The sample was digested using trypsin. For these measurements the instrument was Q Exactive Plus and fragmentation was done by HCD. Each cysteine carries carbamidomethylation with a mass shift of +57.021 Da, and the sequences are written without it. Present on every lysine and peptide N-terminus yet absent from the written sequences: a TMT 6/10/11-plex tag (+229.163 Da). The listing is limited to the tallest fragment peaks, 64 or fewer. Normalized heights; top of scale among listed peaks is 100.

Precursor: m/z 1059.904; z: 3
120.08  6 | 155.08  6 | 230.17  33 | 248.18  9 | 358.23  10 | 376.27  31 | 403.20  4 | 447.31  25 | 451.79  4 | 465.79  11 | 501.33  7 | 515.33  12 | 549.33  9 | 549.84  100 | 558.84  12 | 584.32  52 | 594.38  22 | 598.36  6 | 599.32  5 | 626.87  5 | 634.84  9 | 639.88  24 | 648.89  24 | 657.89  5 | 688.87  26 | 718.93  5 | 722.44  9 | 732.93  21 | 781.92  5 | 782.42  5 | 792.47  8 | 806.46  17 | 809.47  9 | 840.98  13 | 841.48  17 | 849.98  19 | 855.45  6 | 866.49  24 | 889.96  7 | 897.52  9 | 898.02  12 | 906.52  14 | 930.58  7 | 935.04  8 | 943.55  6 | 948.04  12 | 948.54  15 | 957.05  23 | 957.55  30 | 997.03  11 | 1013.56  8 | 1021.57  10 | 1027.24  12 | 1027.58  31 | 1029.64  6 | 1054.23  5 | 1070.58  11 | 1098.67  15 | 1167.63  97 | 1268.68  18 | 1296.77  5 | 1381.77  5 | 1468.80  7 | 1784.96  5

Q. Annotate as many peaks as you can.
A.
376.27 → y1
447.31 → y2
594.38 → y3
722.44 → y4
809.47 → y5
866.49 → y6
1013.56 → y7
1070.58 → y8
1167.63 → y9
584.32 → y9^2
1268.68 → y10
634.84 → y10^2
1381.77 → y11
1468.80 → y12
358.23 → b1
930.58 → b4
465.79 → b4^2
1029.64 → b5
515.33 → b5^2
781.92 → b10^2
855.45 → b11^2
1098.67 → b6-H3PO4
549.84 → b6-H3PO4^2
598.36 → b7-H3PO4^2
1296.77 → b8-H3PO4
648.89 → b8-H3PO4^2
688.87 → b8-H2O^2
732.93 → b10-H3PO4^2
806.46 → b11-H3PO4^2
849.98 → b12-H3PO4^2
889.96 → b12-H2O^2
906.52 → b13-H3PO4^2
957.05 → b14-H3PO4^2
997.03 → b14-H2O^2
1027.24 → p-H3PO4^3
1054.23 → p-NH3^3
155.08 → int PG
403.20 → int PAFS
120.08 → Imm-F
230.17 → tag ion
782.42 → b10^2 13C
957.55 → b14-H3PO4^2 13C
1027.58 → p-H3PO4^3 13C

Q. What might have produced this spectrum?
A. QNTKVS[+79.9663]PTPAFSLTPGFGSQFAK [98%]

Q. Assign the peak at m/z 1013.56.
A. That peak, m/z 1013.56, is y7: the last 7 residues (FGSQFAK), charge 1+.

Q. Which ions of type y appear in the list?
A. y1, y2, y3, y4, y5, y6, y7, y8, y9, y10, y11 and y12.

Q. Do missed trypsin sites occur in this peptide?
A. 1; cleavage was missed after K4.